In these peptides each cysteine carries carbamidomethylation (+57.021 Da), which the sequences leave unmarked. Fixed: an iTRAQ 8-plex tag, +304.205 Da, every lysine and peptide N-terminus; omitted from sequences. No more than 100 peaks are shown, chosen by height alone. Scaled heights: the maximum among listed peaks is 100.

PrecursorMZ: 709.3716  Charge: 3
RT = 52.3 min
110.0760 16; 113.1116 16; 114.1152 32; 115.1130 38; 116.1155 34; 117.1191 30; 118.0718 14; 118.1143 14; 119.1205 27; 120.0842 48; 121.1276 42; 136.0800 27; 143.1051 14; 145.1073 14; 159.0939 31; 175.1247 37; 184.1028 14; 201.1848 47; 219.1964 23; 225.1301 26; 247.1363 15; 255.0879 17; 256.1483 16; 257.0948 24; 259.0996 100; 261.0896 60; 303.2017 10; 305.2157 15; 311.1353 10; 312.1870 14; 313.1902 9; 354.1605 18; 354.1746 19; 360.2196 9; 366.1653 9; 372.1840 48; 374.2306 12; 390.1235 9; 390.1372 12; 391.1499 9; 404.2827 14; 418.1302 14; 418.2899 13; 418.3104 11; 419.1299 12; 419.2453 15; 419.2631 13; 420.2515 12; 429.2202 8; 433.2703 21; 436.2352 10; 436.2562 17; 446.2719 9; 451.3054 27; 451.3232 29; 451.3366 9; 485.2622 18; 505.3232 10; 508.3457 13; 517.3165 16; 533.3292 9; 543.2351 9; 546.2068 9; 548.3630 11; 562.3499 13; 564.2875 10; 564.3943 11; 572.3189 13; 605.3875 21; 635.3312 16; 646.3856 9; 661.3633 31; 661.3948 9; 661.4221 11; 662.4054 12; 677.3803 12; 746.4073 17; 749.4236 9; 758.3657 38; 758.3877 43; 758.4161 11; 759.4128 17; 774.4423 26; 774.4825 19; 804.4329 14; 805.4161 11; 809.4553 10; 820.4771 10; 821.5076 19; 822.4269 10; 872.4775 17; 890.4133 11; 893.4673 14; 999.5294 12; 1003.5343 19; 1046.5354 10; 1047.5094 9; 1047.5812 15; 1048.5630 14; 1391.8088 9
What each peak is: y1+ = 451.3232 | y2+ = 508.3457 | y3+ = 605.3875 | y3++ = 303.2017 | y4+ = 662.4054 | y6+ = 893.4673 | b1+ = 436.2562 | b7+ = 1047.5812 | y5-NH3+ = 805.4161 | imm W = 159.0939 | intact tag = 305.2157 | reporter ion = 113.1116 | reporter ion = 114.1152 | reporter ion = 115.1130 | reporter ion = 116.1155 | reporter ion = 117.1191 | reporter ion = 118.1143 | reporter ion = 119.1205
Candidate peptides:
  MLQAALDWACGPGK (0.90)
Molecular formula: C80[13C]14H152N24[15N]2O25S2
Calculated monoisotopic mass: 2125.1274 Da
Error: -16.2 ppm
Cleavages seen: 7 of 13
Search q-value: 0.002
Neutral mass: 2125.093 Da

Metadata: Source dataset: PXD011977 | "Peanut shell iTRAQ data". Organism of origin: Arachis hypogaea. Recorded for this sample: run type: fraction series; material: shell; extract: high-pH reversed-phase peptide fraction; itraq channels: mixed treatment conditions. Protease used: trypsin. The peptides were measured on TripleTOF 5600.